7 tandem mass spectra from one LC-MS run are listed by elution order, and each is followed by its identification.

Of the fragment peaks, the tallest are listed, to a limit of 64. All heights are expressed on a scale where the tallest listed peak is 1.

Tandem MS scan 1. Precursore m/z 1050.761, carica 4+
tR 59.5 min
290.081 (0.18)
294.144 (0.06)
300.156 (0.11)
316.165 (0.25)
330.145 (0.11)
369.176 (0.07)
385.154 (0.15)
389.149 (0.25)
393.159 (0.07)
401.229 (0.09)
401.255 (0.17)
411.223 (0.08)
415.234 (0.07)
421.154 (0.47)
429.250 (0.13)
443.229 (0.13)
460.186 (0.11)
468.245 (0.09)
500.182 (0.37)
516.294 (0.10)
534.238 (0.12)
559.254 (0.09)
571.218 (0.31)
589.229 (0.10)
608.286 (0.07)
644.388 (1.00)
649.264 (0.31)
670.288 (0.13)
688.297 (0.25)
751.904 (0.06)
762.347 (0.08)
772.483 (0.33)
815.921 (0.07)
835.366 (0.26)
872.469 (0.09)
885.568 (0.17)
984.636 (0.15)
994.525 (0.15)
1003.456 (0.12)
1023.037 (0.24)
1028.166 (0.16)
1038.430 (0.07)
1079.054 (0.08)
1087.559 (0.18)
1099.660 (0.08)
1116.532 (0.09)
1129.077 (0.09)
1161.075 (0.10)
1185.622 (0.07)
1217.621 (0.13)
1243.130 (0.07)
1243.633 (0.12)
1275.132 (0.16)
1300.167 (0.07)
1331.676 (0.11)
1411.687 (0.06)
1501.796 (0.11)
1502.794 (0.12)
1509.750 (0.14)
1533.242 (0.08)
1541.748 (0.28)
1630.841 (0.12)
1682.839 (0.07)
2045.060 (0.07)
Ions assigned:
290.081  b_2
300.156  int LDA
316.165  int FPA
385.154  b_3-H2O
389.149  int C(cam)LD
401.229  int PFR
415.234  int AVFP
421.154  int PYC(cam)
429.250  int FPAI
460.186  int C(cam)LDA
500.182  b_4-H2O
534.238  int IPYC(cam)
571.218  b_5-H2O
589.229  b_5
644.388  y_5
649.264  int PYC(cam)ID
670.288  b_6-H2O
688.297  b_6
762.347  int PYC(cam)IDL
772.483  y_6
815.921  y_13++
835.366  b_7
872.469  y_14++
885.568  y_7
984.636  y_8
994.525  y_16++
1003.456  b_9
1023.037  y_17++
1028.166  y_25+++
1079.054  y_18-NH3++
1087.559  y_18++
1099.660  y_9
1116.532  b_10
1129.077  y_19-CH4SO++
1161.075  y_19++
1185.622  y_20-CH4SO++
1217.621  y_20++
1243.130  y_21-CH4SO++
1243.633  y_21-CH4SO++ iso1
1275.132  y_21++
1331.676  y_22++
1411.687  y_23++
1501.796  y_12
1502.794  y_12 iso1
1509.750  y_25-CH4SO++
1533.242  y_25-NH3++
1541.748  y_25++
1630.841  y_13
2045.060  y_17
Plausible peptides:
1. EC(cam)LDAVFPAIPYC(cam)IDLM(ox)EGPFLEC(cam)NQDVIKPFRPK selected as M+2 (very high)
Elemental formula: C189H289N45O55S4; Matched intensity: 87%; Precursor neutral mass: 4199.015 Da (M+2 peak)

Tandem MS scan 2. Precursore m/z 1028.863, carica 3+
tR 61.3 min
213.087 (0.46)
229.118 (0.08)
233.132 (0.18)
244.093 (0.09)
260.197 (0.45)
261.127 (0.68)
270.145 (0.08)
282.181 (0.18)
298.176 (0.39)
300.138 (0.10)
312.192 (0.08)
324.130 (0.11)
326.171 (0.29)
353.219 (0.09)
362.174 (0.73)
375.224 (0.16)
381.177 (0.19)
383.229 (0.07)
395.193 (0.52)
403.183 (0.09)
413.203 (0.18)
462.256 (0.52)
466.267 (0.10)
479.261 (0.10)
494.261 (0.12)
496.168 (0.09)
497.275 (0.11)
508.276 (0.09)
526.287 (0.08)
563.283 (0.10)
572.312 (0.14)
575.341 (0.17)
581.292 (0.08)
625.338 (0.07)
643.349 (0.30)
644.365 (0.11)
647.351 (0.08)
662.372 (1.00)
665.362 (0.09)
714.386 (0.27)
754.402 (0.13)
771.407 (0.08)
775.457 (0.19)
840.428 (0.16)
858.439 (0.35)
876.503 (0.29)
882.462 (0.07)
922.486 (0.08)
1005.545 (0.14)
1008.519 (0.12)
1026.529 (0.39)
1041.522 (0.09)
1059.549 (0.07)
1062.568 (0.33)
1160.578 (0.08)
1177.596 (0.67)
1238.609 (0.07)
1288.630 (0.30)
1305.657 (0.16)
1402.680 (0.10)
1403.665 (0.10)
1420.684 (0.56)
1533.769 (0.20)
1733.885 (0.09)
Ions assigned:
213.087  int PD
229.118  int DI
233.132  a_2
244.093  int DQ
260.197  y_2
261.127  b_2
282.181  int PLA
298.176  b_3-CH4SO
312.192  int ITP
326.171  int PDI
353.219  int PLAA
362.174  b_3
375.224  y_3
381.177  int PAPD
383.229  int TPLA
403.183  int SLSD
413.203  int PDIS
462.256  y_4
494.261  int PAPDI
497.275  int PLAAGS
526.287  int PDISL
572.312  b_5
575.341  y_5
581.292  int PAPDIS
625.338  b_6-H2O
643.349  b_6
644.365  y_6-H2O
662.372  y_6
714.386  b_7
771.407  b_8
775.457  y_7
840.428  b_9-H2O
858.439  b_9
876.503  y_8
1005.545  y_9
1008.519  b_11-H2O
1026.529  b_11
1062.568  y_10
1160.578  y_11-NH3
1177.596  y_11
1238.609  b_13
1288.630  y_12-NH3
1305.657  y_12
1402.680  y_13-H2O
1403.665  y_13-NH3
1420.684  y_13
1533.769  y_14
1733.885  y_16
Plausible peptides:
1. M(ox)ITPLAAGSPAPDISLLDQN(deam)GETISLSDLK (very high)
Elemental formula: C133H222N32O49S; Matched intensity: 86%; Precursor neutral mass: 3083.567 Da

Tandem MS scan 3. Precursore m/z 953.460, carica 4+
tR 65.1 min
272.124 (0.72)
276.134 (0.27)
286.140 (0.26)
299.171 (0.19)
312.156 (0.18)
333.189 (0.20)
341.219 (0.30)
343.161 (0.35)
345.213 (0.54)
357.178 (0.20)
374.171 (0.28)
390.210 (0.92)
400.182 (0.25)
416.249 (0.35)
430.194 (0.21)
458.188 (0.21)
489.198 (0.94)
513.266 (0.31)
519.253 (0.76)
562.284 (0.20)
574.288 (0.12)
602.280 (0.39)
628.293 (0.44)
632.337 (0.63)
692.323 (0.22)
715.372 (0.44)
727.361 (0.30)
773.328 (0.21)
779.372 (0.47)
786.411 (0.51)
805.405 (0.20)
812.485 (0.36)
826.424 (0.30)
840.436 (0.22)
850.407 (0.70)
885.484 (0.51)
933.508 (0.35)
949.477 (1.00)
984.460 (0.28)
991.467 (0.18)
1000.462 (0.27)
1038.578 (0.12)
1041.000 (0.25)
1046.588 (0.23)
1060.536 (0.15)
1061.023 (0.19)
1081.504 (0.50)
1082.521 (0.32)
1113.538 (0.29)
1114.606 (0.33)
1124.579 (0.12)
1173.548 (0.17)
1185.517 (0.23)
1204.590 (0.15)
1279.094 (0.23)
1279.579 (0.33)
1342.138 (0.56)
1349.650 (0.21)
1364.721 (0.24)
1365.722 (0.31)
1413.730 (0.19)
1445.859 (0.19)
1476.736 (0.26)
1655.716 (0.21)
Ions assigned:
272.124  b_3
286.140  int GID
333.189  y_3
343.161  b_4
357.178  int AGID
390.210  y_4
400.182  b_5
513.266  b_6
519.253  y_5
628.293  b_7
632.337  y_6
715.372  y_7-CH4SO
779.372  y_7
786.411  y_8-CH4SO
850.407  y_8
885.484  y_9-CH4SO
949.477  y_9
1082.521  y_20++
1476.736  y_14
Plausible peptides:
1. AAEAGIDILDTAISSMSQTYGHTPTETVVAM(ox)LEGTGR selected as M+1 (high)
Elemental formula: C160H261N43O60S2; Matched intensity: 43%; Precursor neutral mass: 3809.811 Da (M+1 peak)

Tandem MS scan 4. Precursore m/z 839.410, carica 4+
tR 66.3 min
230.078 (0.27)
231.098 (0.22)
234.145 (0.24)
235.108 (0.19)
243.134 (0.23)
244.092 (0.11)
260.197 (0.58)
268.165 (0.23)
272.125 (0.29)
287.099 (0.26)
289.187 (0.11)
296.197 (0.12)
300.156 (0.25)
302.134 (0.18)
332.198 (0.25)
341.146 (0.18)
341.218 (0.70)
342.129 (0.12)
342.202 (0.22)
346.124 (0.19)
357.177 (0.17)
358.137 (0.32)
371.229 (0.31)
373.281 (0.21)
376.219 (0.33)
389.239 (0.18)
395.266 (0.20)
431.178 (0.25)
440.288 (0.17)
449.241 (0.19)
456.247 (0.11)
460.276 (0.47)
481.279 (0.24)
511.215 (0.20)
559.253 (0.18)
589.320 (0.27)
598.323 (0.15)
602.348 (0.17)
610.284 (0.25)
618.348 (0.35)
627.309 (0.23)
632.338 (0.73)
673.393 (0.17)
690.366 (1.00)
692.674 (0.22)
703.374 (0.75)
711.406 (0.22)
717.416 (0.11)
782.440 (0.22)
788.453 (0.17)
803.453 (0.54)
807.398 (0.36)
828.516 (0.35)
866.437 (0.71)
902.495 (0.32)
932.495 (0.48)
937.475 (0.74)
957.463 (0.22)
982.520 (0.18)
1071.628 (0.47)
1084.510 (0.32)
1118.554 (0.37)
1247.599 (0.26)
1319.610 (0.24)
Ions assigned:
260.197  y_2
272.125  int EAA
300.156  int VEA
302.134  int TEA
341.218  b_3
342.202  int LVE
346.124  int SEE
371.229  y_3-H2O
389.239  y_3
431.178  int TEAE
440.288  b_4
456.247  int NLVE
460.276  y_4
589.320  y_5
690.366  y_6
711.406  b_7
782.440  b_8
803.453  y_7
932.495  y_8
957.463  y_16++
982.520  b_10
1118.554  y_10
1247.599  y_11
Plausible peptides:
1. LNLVEAAAEASEELM(ox)DKYLEGEELTEAEIK selected as M+1 (very high)
Elemental formula: C144H233N33O56S; Matched intensity: 40%; Precursor neutral mass: 3353.611 Da (M+1 peak)

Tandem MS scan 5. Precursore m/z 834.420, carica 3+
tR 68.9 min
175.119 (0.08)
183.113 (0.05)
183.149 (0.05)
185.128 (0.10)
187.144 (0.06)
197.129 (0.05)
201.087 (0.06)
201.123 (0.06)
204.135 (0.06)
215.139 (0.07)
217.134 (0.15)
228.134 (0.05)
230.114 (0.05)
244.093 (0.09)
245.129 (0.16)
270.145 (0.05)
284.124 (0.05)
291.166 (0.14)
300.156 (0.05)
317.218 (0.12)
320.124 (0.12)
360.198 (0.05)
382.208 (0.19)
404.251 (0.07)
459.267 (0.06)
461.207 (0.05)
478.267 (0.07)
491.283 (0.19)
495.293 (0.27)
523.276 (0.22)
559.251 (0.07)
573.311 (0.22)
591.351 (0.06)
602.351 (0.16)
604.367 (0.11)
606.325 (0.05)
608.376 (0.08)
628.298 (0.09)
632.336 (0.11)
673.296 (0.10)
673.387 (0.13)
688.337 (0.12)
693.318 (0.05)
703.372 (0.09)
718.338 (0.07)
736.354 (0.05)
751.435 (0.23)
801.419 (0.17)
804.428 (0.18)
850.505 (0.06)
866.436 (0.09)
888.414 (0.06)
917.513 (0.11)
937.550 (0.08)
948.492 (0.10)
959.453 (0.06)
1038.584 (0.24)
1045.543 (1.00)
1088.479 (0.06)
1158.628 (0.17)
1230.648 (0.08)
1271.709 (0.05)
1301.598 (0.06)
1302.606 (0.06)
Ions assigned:
185.128  b_2
204.135  y_2
291.166  y_3
300.156  b_3
404.251  y_4
461.207  int AELM(ox)
491.283  y_5
604.367  y_6
628.298  b_6
751.435  y_7
850.505  y_8
888.414  b_8
959.453  b_9
1038.584  y_10
Plausible peptides:
1. AIDQAELM(ox)AEC(cam)TITSVFISLSGK selected as M+1 (very high)
Elemental formula: C107H178N26O38S2; Matched intensity: 21%; Precursor neutral mass: 2500.238 Da (M+1 peak)

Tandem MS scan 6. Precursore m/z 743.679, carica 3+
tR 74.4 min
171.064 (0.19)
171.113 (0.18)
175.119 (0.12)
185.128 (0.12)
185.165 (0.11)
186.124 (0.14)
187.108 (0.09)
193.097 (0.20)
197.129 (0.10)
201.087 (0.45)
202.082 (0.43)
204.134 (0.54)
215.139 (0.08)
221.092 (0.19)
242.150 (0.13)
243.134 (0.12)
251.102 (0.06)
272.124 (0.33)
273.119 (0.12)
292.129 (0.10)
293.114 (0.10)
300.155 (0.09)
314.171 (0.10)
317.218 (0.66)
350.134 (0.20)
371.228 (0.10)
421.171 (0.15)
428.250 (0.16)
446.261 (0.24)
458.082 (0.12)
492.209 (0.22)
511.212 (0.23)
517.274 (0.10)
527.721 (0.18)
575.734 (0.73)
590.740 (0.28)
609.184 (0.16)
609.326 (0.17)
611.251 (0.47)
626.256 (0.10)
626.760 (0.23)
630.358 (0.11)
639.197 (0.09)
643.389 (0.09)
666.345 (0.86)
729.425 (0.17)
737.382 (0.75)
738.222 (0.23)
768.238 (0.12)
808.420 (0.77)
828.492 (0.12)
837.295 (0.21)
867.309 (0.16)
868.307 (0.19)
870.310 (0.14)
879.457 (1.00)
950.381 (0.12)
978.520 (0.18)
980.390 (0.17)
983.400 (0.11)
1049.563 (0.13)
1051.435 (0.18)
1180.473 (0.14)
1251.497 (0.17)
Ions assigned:
171.113  int AV
185.128  int AL
186.124  y_2-H2O
187.108  y_2-NH3
193.097  int GY-CO
201.087  int AE
202.082  b_2
204.134  y_2
215.139  int LE-CO
221.092  int GY
242.150  int AVA
243.134  int LE
272.124  int AEA
273.119  b_3
292.129  int AGY
293.114  int YE
300.155  int EAV
314.171  int ALE
317.218  y_3
350.134  int GYE
421.171  int AGYE
428.250  y_4-H2O
446.261  y_4
609.326  y_5
639.197  b_6
666.345  y_6
737.382  y_7
768.238  b_7
808.420  y_8
867.309  b_8
879.457  y_9
978.520  y_10
980.390  b_9
1049.563  y_11
1051.435  b_10
1180.473  b_11
1251.497  b_12
Plausible peptides:
1. SNAEALEVIAEAVAAAGYELGK plus an iron(III) ion in place of three protons (+52.911 Da), site not determined (high)
Precursor neutral mass: 2228.015 Da

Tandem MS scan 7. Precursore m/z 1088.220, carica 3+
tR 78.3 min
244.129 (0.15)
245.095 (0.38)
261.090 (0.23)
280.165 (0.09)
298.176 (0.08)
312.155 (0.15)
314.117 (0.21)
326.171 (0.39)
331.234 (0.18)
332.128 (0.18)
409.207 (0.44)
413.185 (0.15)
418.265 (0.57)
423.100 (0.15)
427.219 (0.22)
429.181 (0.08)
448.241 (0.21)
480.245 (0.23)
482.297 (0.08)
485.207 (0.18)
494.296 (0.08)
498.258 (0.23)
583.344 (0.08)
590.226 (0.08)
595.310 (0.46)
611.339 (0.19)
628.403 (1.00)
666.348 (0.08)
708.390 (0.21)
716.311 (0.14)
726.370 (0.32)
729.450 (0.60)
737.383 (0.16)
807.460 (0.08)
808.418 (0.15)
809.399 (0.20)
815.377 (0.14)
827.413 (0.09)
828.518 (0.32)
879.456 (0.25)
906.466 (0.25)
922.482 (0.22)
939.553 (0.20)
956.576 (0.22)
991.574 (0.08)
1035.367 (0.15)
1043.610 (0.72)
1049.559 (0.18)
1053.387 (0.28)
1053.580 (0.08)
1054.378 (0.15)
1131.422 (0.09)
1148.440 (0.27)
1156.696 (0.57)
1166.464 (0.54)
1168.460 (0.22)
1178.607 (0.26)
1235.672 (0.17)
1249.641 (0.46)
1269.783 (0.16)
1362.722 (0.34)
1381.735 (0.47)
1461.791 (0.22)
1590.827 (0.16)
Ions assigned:
280.165  int VTP-H2O
298.176  int VTP
326.171  int PVE
331.234  y_3
418.265  y_4
423.100  b_3
427.219  int PVET
482.297  int PISLA
498.258  int PVETA
611.339  int PVETAL
628.403  y_6
729.450  y_7
828.518  y_8
939.553  y_9-NH3
956.576  y_9
1035.367  b_9-H2O
1043.610  y_10
1053.387  b_9
1156.696  y_11
1166.464  b_10
1269.783  y_12
Plausible peptides:
1. M(ox)DC(cam)C(cam)ATQGLIPVETALDTLLSQVTPISLAK selected as M+1 (high)
Elemental formula: C139H237N35O48S3; Matched intensity: 44%; Precursor neutral mass: 3261.638 Da (M+1 peak)

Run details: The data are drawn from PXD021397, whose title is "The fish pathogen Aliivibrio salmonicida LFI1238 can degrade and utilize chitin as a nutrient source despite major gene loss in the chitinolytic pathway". Species: Aliivibrio salmonicida LFI1238. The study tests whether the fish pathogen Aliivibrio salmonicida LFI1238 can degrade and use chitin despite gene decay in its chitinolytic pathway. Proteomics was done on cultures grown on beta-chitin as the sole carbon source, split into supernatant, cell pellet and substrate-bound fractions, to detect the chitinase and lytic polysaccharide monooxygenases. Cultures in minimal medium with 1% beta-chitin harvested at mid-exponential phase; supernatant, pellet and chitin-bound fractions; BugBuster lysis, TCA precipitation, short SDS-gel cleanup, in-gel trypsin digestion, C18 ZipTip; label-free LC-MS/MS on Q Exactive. Conditions of this sample: strain: LFI1238; medium: minimal medium with 1% beta-chitin as sole carbon source; time: mid-exponential phase. The protein sample was treated with trypsin for digestion. Peptides were fragmented with HCD and the spectra were recorded on Q Exactive.